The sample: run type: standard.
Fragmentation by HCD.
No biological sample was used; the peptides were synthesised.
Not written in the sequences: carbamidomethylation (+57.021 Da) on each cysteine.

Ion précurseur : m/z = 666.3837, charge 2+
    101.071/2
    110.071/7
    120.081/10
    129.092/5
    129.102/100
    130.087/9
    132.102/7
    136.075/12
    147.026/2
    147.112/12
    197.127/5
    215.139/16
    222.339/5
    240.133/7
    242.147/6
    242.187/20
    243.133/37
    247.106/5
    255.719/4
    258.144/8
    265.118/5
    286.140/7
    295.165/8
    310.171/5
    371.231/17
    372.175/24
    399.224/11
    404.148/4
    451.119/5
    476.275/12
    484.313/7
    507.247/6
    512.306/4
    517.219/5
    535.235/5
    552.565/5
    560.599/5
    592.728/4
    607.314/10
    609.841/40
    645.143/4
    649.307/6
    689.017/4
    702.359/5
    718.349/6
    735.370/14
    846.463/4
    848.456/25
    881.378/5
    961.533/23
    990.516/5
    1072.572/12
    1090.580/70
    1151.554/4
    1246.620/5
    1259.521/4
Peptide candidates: {"IKELLQMSLEK": "99%"}
PTMs: none
Theoretical neutral mass: 1330.7530 Da
Intensity explained: 67%
Bond coverage: 8 of 10
Precursor neutral mass: 1330.753 Da
Residues the ladder does not order: S8-E10
Peak assignments:
m/z 101.071: Imm-Q
m/z 129.102: y1-H2O
m/z 130.087: y1-NH3
m/z 147.112: y1
m/z 215.139: internal EL-CO
m/z 242.147: internal LQ
m/z 242.187: b2
m/z 243.133: internal EL
m/z 258.144: y2-H2O
m/z 371.231: b3
m/z 476.275: y4
m/z 484.313: b4
m/z 607.314: y5
m/z 609.841: y10^2
m/z 718.349: y6-NH3
m/z 735.370: y6
m/z 848.456: y7
m/z 961.533: y8
m/z 1072.572: y9-H2O
m/z 1090.580: y9